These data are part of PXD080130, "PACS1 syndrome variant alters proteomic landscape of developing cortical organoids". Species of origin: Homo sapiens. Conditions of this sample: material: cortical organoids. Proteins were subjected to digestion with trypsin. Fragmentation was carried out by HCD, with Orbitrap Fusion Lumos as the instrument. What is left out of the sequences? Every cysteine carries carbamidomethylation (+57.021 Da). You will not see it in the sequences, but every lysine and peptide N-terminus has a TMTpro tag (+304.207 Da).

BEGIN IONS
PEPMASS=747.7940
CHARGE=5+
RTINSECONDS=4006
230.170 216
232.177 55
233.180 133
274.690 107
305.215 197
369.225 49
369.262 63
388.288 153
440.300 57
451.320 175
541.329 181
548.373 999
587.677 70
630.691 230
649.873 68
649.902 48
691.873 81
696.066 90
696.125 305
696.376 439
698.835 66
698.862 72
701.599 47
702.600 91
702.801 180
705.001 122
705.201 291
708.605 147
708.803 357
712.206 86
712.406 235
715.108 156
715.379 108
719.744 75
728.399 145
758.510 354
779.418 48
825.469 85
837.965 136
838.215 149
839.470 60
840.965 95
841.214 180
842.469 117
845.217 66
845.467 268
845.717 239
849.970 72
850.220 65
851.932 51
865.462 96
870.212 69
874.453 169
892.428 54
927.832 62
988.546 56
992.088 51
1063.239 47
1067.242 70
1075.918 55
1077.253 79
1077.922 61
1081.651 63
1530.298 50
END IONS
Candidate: T[Phospho]LLEKADLDPSLDFMDSLEHDIPK [0.25]; TLLEKADLDPS[Phospho]LDFMDSLEHDIPK [0.20]; TLLEKADLDPSLDFMDS[Phospho]LEHDIPK [0.15]; none of these [0.40]
Measured neutral mass: 3733.934 Da
Explained peaks, taking the likeliest candidate:
y2(2+) 274.690
cleaved tag 305.215
y1 451.320
y2 548.373
b3 712.406